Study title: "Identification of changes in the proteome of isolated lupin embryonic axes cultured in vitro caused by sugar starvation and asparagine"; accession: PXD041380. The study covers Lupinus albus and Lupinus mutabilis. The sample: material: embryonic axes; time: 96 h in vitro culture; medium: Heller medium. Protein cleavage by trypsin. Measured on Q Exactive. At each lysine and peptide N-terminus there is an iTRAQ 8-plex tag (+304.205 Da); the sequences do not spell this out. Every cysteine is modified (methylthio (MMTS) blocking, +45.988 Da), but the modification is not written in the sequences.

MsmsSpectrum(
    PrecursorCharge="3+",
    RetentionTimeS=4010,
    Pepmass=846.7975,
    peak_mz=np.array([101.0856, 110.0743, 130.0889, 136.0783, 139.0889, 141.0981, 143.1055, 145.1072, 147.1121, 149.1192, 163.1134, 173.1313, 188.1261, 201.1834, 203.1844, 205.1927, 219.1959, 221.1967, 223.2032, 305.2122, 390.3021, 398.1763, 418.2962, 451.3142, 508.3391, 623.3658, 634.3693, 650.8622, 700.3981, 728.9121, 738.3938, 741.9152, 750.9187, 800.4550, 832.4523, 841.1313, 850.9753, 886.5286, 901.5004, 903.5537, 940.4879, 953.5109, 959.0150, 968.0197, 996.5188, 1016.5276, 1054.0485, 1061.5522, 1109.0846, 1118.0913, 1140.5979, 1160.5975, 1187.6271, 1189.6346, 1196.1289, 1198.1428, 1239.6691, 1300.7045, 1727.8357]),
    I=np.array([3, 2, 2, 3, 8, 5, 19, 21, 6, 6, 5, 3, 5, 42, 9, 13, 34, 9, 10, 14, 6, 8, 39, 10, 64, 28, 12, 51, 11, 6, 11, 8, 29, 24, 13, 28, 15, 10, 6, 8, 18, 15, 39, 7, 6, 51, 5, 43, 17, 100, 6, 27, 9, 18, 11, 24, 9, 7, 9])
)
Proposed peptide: ISEIRPGQDVTVTTDNGK
Confidence: highly likely, 90%
Other candidates: -
Modified residues: only the fixed ones | Mass error: -8.0 ppm | Share of listed intensity explained: 37% | Cleavages seen: 12 of 17 | Neutral mass: 2537.371 Da
Ions assigned: 508.3391 -> y(2); 650.8622 -> b(9)(2+); 418.2962 -> b(1); 959.0150 -> b(15)(2+); 750.9187 -> b(11)(2+); 841.1313 -> p-NH3(3+); 800.4550 -> b(12)(2+); 850.9753 -> b(13)(2+); 305.2122 -> intact tag; 634.3693 -> b(3); 700.3981 -> b(10)(2+); 451.3142 -> y(1); 886.5286 -> b(5)-NH3; 741.9152 -> b(11)-H2O(2+); 903.5537 -> b(5); 1300.7045 -> b(9); 390.3021 -> a(1); 901.5004 -> b(14)(2+)